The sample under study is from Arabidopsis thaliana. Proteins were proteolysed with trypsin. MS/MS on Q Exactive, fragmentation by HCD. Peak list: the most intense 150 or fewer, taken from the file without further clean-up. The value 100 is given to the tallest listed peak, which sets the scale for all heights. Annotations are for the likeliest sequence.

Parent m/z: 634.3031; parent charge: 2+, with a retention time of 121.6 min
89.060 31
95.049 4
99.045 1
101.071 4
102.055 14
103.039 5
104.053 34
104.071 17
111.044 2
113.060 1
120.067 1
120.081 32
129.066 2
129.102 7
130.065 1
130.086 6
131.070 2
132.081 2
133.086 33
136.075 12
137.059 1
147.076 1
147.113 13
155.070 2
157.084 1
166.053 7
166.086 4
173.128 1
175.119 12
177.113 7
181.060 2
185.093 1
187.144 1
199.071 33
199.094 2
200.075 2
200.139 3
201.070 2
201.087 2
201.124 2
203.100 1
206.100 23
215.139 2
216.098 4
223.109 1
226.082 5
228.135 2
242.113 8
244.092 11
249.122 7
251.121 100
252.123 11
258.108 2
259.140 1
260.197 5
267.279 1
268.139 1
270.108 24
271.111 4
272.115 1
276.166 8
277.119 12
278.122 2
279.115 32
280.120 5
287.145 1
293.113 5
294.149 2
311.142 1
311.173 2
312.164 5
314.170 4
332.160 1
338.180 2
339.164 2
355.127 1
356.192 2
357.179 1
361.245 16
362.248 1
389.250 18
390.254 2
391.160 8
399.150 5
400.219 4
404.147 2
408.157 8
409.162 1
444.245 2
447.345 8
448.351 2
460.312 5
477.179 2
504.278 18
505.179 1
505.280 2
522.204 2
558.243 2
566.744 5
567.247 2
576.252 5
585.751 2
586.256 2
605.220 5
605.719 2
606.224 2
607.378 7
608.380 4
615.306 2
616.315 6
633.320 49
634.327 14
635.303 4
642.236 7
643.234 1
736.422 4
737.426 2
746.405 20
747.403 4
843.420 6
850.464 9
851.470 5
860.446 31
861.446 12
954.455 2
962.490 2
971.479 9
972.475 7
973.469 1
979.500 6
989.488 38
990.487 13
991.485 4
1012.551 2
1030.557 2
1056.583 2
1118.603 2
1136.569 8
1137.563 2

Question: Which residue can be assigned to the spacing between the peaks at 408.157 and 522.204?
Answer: The spacing comes out at 114.047. That corresponds to asparagine (N), residue mass 114.043.

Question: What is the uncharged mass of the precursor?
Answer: A neutral mass of 1266.592 Da follows from (m/z − 1.00728) × 2.

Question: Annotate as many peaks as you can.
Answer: 175.119 y1; 276.166 y2; 389.250 y3; 504.278 y4; 746.405 y6; 860.446 y7; 989.488 y8; 1136.569 y9; 279.115 b2; 408.157 b3; 522.204 b4; 259.140 y2-NH3; 615.306 y5-H2O; 843.420 y7-NH3; 971.479 y8-H2O; 505.179 b4-NH3; 251.121 a2; 187.144 int IT-CO; 200.139 int NI-CO; 215.139 int IT; 216.098 int EN-CO; 226.082 int EN-H2O; 228.135 int NI; 244.092 int EN; 249.122 int FE-CO; 277.119 int FE; 339.164 int ENI-H2O; 357.179 int ENI; 391.160 int FEN; 102.055 imm(E); 104.053 imm(M); 120.081 imm(F); 252.123 a2 M+1; 278.122 int FE M+1; 280.120 b2 M+1; 390.254 y3 M+1; 409.162 b3 M+1; 505.280 y4 M+1; 747.403 y6 M+1; 861.446 y7 M+1; 972.475 y8-H2O M+1; 990.487 y8 M+1; 991.485 y8 M+2; 1137.563 y9 M+1

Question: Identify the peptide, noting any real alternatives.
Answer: {"MFENIEDITR": "99%"}

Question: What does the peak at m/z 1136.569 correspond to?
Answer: It is y9 at m/z 1136.569: the last 9 residues (FENIEDITR), charge 1+.